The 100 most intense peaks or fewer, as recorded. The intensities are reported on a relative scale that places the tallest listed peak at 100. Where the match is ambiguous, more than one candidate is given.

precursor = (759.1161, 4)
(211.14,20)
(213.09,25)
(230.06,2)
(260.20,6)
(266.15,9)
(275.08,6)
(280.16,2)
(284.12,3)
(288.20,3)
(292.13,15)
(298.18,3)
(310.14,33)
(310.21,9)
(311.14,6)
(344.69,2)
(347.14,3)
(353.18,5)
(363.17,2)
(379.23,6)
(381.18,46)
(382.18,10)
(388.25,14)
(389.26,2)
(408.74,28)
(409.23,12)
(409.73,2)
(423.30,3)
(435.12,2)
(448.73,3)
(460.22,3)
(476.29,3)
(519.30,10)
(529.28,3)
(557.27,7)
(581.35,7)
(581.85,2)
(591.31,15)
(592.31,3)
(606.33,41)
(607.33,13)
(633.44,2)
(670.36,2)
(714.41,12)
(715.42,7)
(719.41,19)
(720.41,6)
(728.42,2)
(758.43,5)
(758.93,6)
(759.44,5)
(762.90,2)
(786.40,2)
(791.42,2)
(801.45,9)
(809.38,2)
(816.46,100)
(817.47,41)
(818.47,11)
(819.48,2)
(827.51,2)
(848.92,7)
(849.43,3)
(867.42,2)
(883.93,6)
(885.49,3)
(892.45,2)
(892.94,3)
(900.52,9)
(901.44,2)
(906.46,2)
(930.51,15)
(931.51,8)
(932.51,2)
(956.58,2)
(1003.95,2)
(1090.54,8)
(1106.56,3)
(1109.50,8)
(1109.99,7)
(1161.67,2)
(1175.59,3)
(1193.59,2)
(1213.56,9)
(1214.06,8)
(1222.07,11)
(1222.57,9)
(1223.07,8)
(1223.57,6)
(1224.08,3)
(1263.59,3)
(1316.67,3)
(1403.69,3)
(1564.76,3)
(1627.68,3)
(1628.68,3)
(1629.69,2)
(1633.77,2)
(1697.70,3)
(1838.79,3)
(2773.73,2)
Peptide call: DPPAPLPLVIWHGMGDSC(cam)C(cam)NPLSMGAIK
Match probability: 0.99
Other candidates: n/a
Modifications: carbamidomethylation on C18 and carbamidomethylation on C19
Monoisotopic mass: 3032.4381 Da
Bonds covered: 19 of 27
Protein's organism: Homo sapiens
Order not shown by the fragments: D1-P2, P5-L6, P7-L8, I10-H12, G13-M14, G25-A26, I27-K28
Fragment ions: 816.46 -> y8 | 381.18 -> b4 | 817.47 -> y8 isotope | 606.33 -> y6 | 310.14 -> b3 | 408.74 -> y8++ | 213.09 -> b2 | 211.14 -> int. PL | 719.41 -> y7 | 591.31 -> b6 | 292.13 -> b3-H2O | 930.51 -> y9 | 388.25 -> y4 | 607.33 -> y6 isotope | 409.23 -> y8++ isotope | 1222.07 -> y22++ | 818.47 -> y8 2nd isotope | 382.18 -> b4 isotope | 519.30 -> y5 | 900.52 -> b9 | 1213.56 -> y22-NH3++ | 266.15 -> int. PPA | 1222.57 -> y22++ isotope | 801.45 -> b8 | 310.21 -> int. PLV | 1109.50 -> b20++ | 1223.07 -> y22++ 2nd isotope | 931.51 -> y9 isotope | 1214.06 -> y22-NH3++ isotope | 1090.54 -> y10 | 848.92 -> b16++ | 557.27 -> int. PLSMGA | 379.23 -> int. PAPL | 311.14 -> b3 isotope | 720.41 -> y7 isotope | 260.20 -> y2 | 1223.57 -> y22++ 3rd isotope | 275.08 -> int. C(cam)N | 353.18 -> a4 | 849.43 -> b16++ isotope | 1697.70 -> y16 | 460.22 -> b5-H2O | 298.18 -> int. PLS | 592.31 -> b6 isotope | 347.14 -> int. SMGA | 476.29 -> int. PPAPL | 423.30 -> int. LPLV | 389.26 -> y4 isotope | 280.16 -> int. PLS-H2O | 892.45 -> b17++ | 791.42 -> b15++ | 409.73 -> y8++ 2nd isotope | 670.36 -> b7-H2O | 363.17 -> b4-H2O | 932.51 -> y9 2nd isotope | 762.90 -> b14++

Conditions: Source organism: Homo sapiens. The sample: strain: K562; treatment: none (nuclear proteome); extract: nuclear extract, FASP digest; method: label-free, SAX fractionation; fraction: SAX pH 4. MS2 fragmentation method: HCD.